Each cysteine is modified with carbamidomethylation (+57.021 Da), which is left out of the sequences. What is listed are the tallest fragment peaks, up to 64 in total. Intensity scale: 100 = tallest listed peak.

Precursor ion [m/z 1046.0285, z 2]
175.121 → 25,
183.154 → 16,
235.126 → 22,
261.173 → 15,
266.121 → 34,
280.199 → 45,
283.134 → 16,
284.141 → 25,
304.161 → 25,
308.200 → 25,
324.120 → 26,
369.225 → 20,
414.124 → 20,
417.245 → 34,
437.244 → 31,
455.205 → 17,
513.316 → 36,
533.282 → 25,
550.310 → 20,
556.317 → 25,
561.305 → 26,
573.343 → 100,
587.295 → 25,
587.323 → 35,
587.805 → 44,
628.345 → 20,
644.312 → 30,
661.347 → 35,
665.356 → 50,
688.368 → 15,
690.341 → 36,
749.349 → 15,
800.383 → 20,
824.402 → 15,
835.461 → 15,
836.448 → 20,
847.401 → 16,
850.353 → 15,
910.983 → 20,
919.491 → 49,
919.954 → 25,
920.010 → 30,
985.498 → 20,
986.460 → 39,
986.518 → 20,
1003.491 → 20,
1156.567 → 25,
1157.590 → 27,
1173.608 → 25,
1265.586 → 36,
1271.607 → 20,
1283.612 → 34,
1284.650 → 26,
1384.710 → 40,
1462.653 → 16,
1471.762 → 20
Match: (pyro)-QAAPPIELDAVWEDIRER [very strong]
Modified residues: cyclisation to pyroglutamate on the N-terminus
Formula: C93H143N25O30
Monoisotopic mass: 2090.0433 Da
Mass error: -0.4 ppm
Share of listed intensity explained: 35%
Backbone bonds with an ion: 9 of 17
Protein's organism: Homo sapiens
Order not shown by the fragments: Q1-A3, P4-I6, L8-D9, A10-V11, W12-E13, I15-R16
Annotated peaks: 573.343 y4, 919.491 y15^2, 1384.710 y11-17, 986.460 y7-17, 690.341 b7, 561.305 b6, 1156.567 y9-17, 175.121 y1, 304.161 y2, 556.317 y4-17, 587.295 y9^2, 1173.608 y9, 1003.491 y7, 800.383 y6-17, 985.498 y7-18, 1271.607 y10-17, 688.368 y5

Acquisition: Species sampled: Homo sapiens. Conditions of this sample: material: induced pluripotent stem cells; strain: 32R1-P32. Enzyme used for proteolysis: trypsin. Acquisition was done on TripleTOF 5600.